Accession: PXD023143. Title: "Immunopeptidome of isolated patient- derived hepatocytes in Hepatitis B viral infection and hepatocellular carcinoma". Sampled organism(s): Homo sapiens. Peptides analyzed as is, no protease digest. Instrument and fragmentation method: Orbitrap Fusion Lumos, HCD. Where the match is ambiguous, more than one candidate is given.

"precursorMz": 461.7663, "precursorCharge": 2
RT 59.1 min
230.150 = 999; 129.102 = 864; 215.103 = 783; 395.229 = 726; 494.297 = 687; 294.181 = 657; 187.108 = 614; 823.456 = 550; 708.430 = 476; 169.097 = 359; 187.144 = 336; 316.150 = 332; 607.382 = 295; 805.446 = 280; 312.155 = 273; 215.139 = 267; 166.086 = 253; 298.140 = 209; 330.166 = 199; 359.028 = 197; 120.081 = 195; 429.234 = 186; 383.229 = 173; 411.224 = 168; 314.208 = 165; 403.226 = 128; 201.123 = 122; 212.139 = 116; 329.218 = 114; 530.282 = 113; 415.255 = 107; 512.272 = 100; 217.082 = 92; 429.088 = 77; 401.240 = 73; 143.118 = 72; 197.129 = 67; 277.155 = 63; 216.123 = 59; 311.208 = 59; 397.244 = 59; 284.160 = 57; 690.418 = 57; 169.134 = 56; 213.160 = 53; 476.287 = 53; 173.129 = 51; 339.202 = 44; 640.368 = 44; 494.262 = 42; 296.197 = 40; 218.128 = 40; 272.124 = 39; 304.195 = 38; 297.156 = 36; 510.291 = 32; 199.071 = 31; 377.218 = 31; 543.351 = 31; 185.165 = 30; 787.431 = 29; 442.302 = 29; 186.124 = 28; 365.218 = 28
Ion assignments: Imm-F (120.081), y1 (166.086), internal-VT-CO (173.129), internal-LV-CO (185.165), a2 (187.108), internal-TL-CO (187.144), internal-TL-H2O (197.129), internal-DT-H2O (199.071), internal-VT (201.123), internal-TK-H2O (212.139), internal-LV (213.160), b2 (215.103), internal-TL (215.139), internal-DT (217.082), internal-TK (230.150), y2-NH3 (277.155), y2 (294.181), internal-TLV-H2O (296.197), b3-H2O (298.140), y5++ (304.195), internal-VTK-H2O (311.208), internal-DTL-H2O (312.155), internal-TLV (314.208), b3 (316.150), internal-VTK (329.218), internal-DTL (330.166), y3-H2O (377.218), y3 (395.229), a4 (401.240), y7-H2O++ (403.226), b4-H2O (411.224), internal-TLVT (415.255), b4 (429.234), internal-LVTK (442.302), y4-H2O (476.287), y4 (494.297), b5-H2O (510.291), y5 (607.382), y6-H2O (690.418), y6 (708.430), y7-H2O (805.446), y7 (823.456)
Top candidate: VDTLVTKF
Estimated probability: 99%
Alternatives: -
Precursor error: +1.0 ppm; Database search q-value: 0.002; Protein's organism: Homo sapiens; Neutral mass: 921.518 Da